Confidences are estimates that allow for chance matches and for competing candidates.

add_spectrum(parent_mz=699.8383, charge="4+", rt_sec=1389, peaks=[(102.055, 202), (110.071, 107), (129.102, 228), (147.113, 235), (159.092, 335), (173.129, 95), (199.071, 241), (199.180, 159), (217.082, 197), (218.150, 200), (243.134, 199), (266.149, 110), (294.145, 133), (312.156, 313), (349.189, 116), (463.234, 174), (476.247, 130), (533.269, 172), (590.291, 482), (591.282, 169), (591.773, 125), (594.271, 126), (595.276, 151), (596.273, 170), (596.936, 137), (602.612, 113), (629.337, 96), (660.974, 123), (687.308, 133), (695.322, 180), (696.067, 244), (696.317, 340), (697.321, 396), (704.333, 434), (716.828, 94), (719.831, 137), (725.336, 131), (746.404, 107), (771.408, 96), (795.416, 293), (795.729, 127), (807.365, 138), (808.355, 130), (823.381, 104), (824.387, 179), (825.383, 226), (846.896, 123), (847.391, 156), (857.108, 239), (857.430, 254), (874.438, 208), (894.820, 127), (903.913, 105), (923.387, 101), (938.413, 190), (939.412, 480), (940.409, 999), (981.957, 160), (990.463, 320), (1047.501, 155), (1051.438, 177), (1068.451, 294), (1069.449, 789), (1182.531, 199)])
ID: WGGSEKGHVNYPHWSTVGLNGGGGGTGK, 0.90
Modifications: none
Elemental formula: C123H178N38O38
Calculated mass: 2795.3164 Da
Intensity explained: 25%
Source protein: alpha-L-fucosidase (Amuc_0392, B2UNB9)
Precursor neutral mass: 2795.324 Da
Stretches of unproven order: W1-H13, W14-V17, G23-G27
Marked peaks:
mz,ion
102.06,imm. E
110.07,imm. H
129.10,y1-H2O
147.11,y1
159.09,imm. W
476.25,y6
533.27,y7
590.29,y8
687.31,y9-NH3
704.33,y9
716.83,b13-NH3 2+
725.34,b13 2+
874.44,y11
981.96,b18-NH3 2+
990.46,b18 2+
Likely co-fragmented peptide: ESLEDQTMNMAK (2+, m/z 698.81): b2 217.08, y2 218.15, y3 349.19, y4 463.23, y5 594.27, y6 695.32, y7 823.38, y8 938.41

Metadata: The sample was taken from Akkermansia muciniphila ATCC BAA-835. Conditions of this sample: strain: MucT (ATCC BAA-835); material: cells; medium: basal medium; treatment: vehicle control; time: 21 h. Enzyme used for proteolysis: trypsin. For these measurements the instrument was Orbitrap Exploris 480 and fragmentation was done by HCD.